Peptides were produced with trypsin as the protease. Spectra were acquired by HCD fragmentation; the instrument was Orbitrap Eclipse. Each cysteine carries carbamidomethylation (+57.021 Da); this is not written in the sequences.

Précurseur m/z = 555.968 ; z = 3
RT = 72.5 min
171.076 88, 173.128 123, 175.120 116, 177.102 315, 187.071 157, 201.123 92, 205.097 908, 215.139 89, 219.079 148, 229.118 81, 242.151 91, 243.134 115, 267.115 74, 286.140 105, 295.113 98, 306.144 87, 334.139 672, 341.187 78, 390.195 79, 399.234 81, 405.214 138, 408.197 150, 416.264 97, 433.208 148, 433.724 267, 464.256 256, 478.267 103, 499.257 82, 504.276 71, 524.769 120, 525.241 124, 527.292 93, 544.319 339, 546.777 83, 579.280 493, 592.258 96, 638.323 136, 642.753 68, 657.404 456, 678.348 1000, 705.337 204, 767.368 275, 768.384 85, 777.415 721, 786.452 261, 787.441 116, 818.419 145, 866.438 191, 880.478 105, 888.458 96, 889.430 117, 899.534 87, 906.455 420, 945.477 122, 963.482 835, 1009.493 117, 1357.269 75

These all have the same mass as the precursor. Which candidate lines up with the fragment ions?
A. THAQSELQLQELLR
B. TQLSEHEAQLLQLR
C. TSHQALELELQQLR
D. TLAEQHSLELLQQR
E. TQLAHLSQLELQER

Option C.

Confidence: confident
Identified fragments:
b2-H2O 171.076
y1 175.120
y3-NH3 399.234
y3 416.264
b5 525.241
y4-NH3 527.292
y4 544.319
b6 638.323
y5 657.404
b7 767.368
y6 786.452
y7 899.534
b9 1009.493